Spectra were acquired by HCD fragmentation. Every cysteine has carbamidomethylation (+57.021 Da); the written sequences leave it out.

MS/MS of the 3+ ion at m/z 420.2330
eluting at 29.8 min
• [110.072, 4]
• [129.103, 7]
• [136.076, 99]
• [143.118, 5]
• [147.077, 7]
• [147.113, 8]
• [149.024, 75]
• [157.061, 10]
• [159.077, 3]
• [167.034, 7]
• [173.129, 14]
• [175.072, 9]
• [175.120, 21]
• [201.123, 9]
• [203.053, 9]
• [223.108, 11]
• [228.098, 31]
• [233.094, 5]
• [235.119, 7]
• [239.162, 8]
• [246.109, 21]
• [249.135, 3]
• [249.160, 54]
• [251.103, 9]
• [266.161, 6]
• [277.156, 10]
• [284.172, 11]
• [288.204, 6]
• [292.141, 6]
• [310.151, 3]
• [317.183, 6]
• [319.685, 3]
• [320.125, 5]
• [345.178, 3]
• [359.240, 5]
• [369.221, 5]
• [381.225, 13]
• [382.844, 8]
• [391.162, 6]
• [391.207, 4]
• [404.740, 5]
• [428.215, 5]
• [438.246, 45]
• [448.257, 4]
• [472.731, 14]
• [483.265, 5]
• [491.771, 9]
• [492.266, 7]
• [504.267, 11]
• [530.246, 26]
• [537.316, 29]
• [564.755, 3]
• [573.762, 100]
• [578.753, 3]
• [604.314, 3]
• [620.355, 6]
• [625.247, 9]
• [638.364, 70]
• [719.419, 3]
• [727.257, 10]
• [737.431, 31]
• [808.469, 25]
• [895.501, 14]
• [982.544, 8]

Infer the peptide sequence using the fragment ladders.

The precursor at m/z 420.2330 with charge 3+ has a neutral mass of 1257.677 Da.

y ladder, read from the C-terminal end, beginning with water plus a proton (19.018):
y1 147.113: +128.095 = K
y2 284.172: +137.059 = H
y3 381.225: +97.053 = P
y4 438.246: +57.021 = G
y5 537.316: +99.070 = V
y6 638.364: +101.048 = T
y7 737.431: +99.067 = V
y8 808.469: +71.038 = A
y9 895.501: +87.032 = S
y10 982.544: +87.043 = S
Last y ion to MH+: 276.14 = tentatively L/I + Y, order unknown

Partial sequence: (276.14 Da)SSAVTVGPHK.

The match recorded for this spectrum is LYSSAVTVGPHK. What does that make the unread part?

LY weighs 276.147, for the gap of 276.14.
The peptide's calculated mass is 1257.672 Da.

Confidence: 99%
What each peak is:
110.072 imm H
129.103 y1-H2O+
136.076 imm Y
147.077 int SS-CO
147.113 y1+
157.061 int SS-H2O
159.077 int SA
173.129 int VT-CO
175.072 int SS
201.123 int VT
223.108 int YS-CO
228.098 int SSA-H2O
233.094 int YS-H2O
235.119 int PH
246.109 int SSA
249.160 a2+
251.103 int YS
266.161 y2-H2O+
277.156 b2+
284.172 y2+
292.141 int GPH
319.685 y6++
345.178 int SSAV
369.221 y7++
381.225 y3+
391.207 int VGPH
404.740 y8++
438.246 y4+
448.257 y9++
491.771 y10++
537.316 y5+
620.355 y6-H2O+
638.364 y6+
719.419 y7-H2O+
737.431 y7+
808.469 y8+
895.501 y9+
982.544 y10+